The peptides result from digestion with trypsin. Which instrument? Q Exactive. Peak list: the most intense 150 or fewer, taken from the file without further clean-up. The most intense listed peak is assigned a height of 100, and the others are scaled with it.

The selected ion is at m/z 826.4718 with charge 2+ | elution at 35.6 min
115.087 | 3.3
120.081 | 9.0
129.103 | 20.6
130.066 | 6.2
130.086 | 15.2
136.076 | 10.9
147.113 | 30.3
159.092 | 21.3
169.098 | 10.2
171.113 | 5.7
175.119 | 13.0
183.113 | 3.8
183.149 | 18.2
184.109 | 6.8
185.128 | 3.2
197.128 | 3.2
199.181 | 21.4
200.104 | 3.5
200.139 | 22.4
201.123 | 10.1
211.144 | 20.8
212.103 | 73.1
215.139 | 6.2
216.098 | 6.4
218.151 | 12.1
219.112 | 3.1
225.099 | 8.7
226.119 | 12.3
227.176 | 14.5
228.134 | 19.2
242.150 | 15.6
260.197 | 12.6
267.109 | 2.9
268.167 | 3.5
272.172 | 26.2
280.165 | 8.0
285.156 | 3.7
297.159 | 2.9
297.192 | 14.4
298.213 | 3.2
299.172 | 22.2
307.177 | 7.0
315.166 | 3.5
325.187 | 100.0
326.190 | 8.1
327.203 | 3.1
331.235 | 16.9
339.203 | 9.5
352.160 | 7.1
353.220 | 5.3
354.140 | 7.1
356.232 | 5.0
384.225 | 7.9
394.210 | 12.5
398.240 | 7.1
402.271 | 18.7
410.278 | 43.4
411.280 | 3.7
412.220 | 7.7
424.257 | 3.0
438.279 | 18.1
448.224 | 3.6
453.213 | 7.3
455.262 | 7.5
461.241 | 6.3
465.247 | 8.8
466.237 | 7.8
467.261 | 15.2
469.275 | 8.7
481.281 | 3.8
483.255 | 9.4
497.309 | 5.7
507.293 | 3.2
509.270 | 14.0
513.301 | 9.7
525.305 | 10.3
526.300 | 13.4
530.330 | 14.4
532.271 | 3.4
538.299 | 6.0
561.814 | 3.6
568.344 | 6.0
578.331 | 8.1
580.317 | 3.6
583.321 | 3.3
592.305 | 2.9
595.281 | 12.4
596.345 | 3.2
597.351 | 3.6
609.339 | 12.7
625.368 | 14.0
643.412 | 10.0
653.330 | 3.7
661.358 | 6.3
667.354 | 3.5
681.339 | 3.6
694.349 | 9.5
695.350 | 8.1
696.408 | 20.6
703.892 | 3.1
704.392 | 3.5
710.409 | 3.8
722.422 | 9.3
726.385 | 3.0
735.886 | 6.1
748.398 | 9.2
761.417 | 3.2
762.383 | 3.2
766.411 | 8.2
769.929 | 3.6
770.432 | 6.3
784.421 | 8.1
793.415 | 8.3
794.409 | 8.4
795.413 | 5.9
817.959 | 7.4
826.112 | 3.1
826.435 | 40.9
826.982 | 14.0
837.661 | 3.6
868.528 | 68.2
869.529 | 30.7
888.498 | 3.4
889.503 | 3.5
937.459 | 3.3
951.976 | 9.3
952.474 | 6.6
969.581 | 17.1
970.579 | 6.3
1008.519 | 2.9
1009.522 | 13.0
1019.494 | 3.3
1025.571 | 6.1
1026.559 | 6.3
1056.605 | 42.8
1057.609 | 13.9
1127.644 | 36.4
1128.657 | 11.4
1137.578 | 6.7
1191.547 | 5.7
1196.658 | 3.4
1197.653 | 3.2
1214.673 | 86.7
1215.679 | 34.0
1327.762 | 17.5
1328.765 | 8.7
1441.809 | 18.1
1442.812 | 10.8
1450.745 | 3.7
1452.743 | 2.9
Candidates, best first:
- LPNISASTPQLQAAIK, 99%
Precursor neutral mass: 1650.929 Da
Peak assignments:
y1-H2O: 129.103
y1-NH3: 130.086
y1: 147.113
int. IS-H2O: 183.113
a2: 183.149
int. PN-CO: 184.109
int. AI: 185.128
int. QA: 200.104
int. NI-CO: 200.139
int. IS: 201.123
b2: 211.144
int. PN: 212.103
int. PQ: 226.119
int. NI: 228.134
int. QL: 242.150
y2: 260.197
int. NIS-H2O: 297.159
a3: 297.192
b3-H2O: 307.177
int. NIS: 315.166
b3: 325.187
b3 M+1: 326.190
y3: 331.235
int. PQL: 339.203
int. LQAA: 384.225
y4: 402.271
int. PNIS: 412.220
int. PQLQ: 467.261
int. PNISA: 483.255
a5: 497.309
b5-H2O: 507.293
y5-NH3: 513.301
b5: 525.305
y5: 530.330
int. PQLQA: 538.299
a6: 568.344
b6-H2O: 578.331
b6: 596.345
int. PQLQAA: 609.339
y6: 643.412
y15-NH3²⁺: 761.417
b8-H2O: 766.411
y15²⁺: 769.929
y15²⁺ M+1: 770.432
b8: 784.421
p-NH3²⁺: 817.959
y8: 868.528
y8 M+1: 869.529
y9: 969.581
y9 M+1: 970.579
y10: 1056.605
y10 M+1: 1057.609
y11: 1127.644
y11 M+1: 1128.657
y12-H2O: 1196.658
y12-H2O M+1: 1197.653
y12: 1214.673
y12 M+1: 1215.679
y13: 1327.762
y13 M+1: 1328.765
y14: 1441.809
y14 M+1: 1442.812